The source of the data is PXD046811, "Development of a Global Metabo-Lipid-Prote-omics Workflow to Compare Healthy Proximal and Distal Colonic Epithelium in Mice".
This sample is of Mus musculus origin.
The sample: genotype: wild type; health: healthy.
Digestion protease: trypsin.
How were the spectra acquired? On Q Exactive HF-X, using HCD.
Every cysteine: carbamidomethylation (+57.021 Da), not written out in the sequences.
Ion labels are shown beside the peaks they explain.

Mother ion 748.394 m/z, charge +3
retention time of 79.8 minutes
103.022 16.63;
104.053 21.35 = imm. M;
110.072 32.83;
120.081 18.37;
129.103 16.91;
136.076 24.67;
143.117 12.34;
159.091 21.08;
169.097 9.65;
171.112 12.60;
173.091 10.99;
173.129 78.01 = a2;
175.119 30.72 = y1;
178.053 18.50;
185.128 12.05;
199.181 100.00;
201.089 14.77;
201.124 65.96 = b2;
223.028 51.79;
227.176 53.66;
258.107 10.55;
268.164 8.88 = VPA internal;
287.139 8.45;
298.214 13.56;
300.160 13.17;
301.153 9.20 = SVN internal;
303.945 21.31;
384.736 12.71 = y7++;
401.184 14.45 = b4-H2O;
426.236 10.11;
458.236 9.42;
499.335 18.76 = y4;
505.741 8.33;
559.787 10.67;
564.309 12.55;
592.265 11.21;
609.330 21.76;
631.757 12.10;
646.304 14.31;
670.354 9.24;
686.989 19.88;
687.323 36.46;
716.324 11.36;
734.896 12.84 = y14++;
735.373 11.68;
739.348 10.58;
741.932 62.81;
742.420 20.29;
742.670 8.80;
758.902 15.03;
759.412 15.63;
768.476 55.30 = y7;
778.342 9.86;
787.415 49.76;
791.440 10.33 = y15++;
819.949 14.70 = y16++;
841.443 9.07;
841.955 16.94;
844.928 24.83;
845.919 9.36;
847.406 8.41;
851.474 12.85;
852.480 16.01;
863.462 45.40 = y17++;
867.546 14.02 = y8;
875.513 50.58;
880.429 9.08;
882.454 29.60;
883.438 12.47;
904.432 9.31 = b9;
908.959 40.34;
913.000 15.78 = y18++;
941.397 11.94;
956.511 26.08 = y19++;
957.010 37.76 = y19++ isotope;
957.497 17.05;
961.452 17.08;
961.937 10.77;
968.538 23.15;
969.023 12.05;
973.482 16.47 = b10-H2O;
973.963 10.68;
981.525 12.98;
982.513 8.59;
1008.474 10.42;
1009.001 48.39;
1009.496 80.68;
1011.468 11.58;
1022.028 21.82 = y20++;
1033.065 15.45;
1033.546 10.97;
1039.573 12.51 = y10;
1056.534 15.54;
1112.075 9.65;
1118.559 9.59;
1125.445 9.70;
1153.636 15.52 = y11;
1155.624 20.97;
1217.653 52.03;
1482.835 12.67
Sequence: SLMSVSGIESVNGDVPATPVKR
P(correct): 99%
PTMs: none; Molecular formula: C95H163N27O33S; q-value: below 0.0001; Protein match: RELT-like protein 1 (Rell1, Q8K2J7); Protein positions: 245-266; Protein's organism: Mus musculus; Neutral mass: 2242.160 Da; Stretches of unproven order: S1-L2, S10-V11, G13-D14, P16-T18, P19-K21